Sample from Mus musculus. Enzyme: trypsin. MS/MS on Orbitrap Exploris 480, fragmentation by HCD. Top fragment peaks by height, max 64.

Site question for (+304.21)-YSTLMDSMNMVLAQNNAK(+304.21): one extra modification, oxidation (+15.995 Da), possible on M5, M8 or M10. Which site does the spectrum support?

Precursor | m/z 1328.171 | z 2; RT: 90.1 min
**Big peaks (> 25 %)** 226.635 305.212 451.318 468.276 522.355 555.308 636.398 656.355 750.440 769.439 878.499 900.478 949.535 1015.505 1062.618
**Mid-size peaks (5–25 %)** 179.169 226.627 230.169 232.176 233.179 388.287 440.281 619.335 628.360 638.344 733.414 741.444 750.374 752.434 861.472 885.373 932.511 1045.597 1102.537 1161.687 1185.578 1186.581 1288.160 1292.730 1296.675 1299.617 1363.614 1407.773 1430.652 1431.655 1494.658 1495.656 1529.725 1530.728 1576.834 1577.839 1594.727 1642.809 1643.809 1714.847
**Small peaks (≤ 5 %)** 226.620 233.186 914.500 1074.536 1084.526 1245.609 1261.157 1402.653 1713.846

For y9 at 1292.730 and b9 at 1363.614, M8 gives a match and placement on M10 gives none. ion(s): b5 at 900.478, b6 at 1015.505 and b7 at 1102.537 | fits: M8 | does not fit: M5. It sits on M8: (+304.21)-YSTLMDSM(+15.99)NMVLAQNNAK(+304.21).

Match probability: 98%
Matched peaks: intact tag at 305.212, a1 at 440.281, y1 at 451.318, b1 at 468.276, y2 at 522.355, b2 at 555.308, a3 at 628.360, y3 at 636.398, b3-H2O at 638.344, b3 at 656.355, y4-NH3 at 733.414, a4 at 741.444, y4 at 750.440, b4 at 769.439, y5-NH3 at 861.472, y5 at 878.499, b5 at 900.478, y6-NH3 at 932.511, y6 at 949.535, b6 at 1015.505, y7-NH3 at 1045.597, y7 at 1062.618, a7 at 1074.536, b7-H2O at 1084.526, b7 at 1102.537, y8 at 1161.687, b8-CH4SO at 1185.578, b8-CH4SO iso1 at 1186.581, y9 at 1292.730, b9-CH4SO at 1299.617, b9 at 1363.614, b10-CH4SO at 1430.652, b10-CH4SO iso1 at 1431.655, b10 at 1494.658, b10 iso1 at 1495.656, b11-CH4SO at 1529.725, b11-CH4SO iso1 at 1530.728, y12-CH4SO at 1576.834, y12-CH4SO iso1 at 1577.839, b12-CH4SO at 1642.809, b12-CH4SO iso1 at 1643.809, b13-CH4SO at 1713.846, b13-CH4SO iso1 at 1714.847